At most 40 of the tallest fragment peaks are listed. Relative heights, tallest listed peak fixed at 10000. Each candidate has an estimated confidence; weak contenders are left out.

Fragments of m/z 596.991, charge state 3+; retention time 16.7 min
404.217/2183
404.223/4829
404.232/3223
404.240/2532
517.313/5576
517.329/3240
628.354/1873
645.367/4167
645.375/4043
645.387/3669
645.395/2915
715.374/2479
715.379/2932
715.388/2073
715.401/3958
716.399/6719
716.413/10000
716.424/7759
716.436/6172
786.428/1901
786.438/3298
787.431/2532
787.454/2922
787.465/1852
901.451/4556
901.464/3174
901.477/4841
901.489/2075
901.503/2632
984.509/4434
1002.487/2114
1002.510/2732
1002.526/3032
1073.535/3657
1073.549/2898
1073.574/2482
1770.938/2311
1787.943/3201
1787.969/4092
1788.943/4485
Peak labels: 404.22 [y3 +TQR], 517.31 [y4 +I], 645.37 [y5 +Q], 716.40 [y6 +A], 787.43 [y7 +A], 715.39 [b6], 786.43 [b7 +A], 901.45 [b8 +D], 1002.51 [b9 +T], 1073.54 [b10 +A], 628.35 [y5-NH3], 984.51 [b9-H2O], 1788.94 [prec]
Match: LRSWTAADTAAQITQR (very strong, 99%)
Modified residues: none | Calculated monoisotopic mass: 1787.9278 Da | Explained intensity: 34% | Bond coverage: 8 of 15 | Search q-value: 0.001

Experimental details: Sample: Homo sapiens. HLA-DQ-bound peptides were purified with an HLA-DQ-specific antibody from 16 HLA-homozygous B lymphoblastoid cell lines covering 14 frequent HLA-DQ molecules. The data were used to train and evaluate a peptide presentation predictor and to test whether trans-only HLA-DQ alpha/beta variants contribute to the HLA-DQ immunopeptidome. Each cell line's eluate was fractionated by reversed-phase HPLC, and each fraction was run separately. Experimental condition: run type: fraction series; strain: IHW09075; material: HLA-homozygous B lymphoblastoid cells; medium: RPMI with 15% fetal bovine serum and sodium pyruvate; extract: HLA-DQ-bound peptides (SPVL3 antibody affinity eluate); fraction: RP-HPLC fraction 20. Take into account that no protease digestion was applied to these peptides. MS/MS acquired on TripleTOF 5600.